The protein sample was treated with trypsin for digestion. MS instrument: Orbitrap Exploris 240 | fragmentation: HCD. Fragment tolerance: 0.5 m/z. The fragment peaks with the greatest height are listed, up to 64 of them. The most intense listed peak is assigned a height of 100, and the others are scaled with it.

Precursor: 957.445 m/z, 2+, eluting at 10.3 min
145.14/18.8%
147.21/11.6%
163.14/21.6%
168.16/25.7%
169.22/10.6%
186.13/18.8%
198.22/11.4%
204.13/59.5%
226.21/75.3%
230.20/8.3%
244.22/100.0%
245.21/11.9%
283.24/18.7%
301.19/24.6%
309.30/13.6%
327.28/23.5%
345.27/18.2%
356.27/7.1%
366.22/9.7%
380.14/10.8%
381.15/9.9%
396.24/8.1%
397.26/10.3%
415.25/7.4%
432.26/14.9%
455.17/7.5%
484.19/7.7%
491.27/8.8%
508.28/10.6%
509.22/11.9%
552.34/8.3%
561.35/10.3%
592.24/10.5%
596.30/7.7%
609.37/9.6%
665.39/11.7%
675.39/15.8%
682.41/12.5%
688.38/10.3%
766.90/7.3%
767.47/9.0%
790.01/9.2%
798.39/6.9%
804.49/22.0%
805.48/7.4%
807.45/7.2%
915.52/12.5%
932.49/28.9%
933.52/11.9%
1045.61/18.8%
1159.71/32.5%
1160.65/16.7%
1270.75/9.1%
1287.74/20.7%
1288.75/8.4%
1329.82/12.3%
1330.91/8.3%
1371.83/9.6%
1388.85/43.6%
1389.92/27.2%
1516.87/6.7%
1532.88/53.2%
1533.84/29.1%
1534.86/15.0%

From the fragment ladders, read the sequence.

The precursor, m/z 957.445 with charge state 2+, has neutral mass 1912.875 Da.

y series, C-terminal residue first, counted from water plus a proton (19.018):
y1 147.21: +128.19 = K/Q
y2 244.22: +97.01 = P
y3 345.27: +101.05 = T
y4 432.26: +86.99 = S
y5 561.35: +129.09 = E
y6 675.39: +114.04 = N
y7 804.49: +129.10 = E
y8 932.49: +128.00 = K/Q
y9 1045.61: +113.12 = L/I
y10 1159.71: +114.10 = N
y11 1287.74: +128.03 = K/Q
y12 1388.85: +101.11 = T
y13 1516.87: +128.02 = K/Q
Mass difference, last y ion to MH+: 397.01 = an unassigned stretch

Sequence with mass gaps: [gap 397.01](K/Q)T(K/Q)NL(K/Q)ENESTP(K/Q). Each L may be isoleucine.

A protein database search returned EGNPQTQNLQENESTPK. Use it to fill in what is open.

EGNP weighs 397.160, for the gap of 397.01.
The whole peptide comes to 1912.876 Da, against 1912.875 measured.

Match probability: 99%
Fragment annotation:
147.21  y_1
244.22  y_2
345.27  y_3
432.26  y_4
561.35  y_5
675.39  y_6
804.49  y_7
932.49  y_8
1045.61  y_9
1159.71  y_10
1287.74  y_11
1388.85  y_12
1516.87  y_13
807.45  y_14(2+)
301.19  b_3
226.21  y_2-18
327.28  y_3-18
415.25  y_4-17
915.52  y_8-17
1270.75  y_11-17
798.39  y_14-18(2+)
283.24  b_3-18
380.14  b_4-18
508.28  b_5-18
509.22  b_5-17
609.37  b_6-18
805.48  y_7 13C
933.52  y_8 13C
1160.65  y_10 13C
1288.75  y_11 13C
1389.92  y_12 13C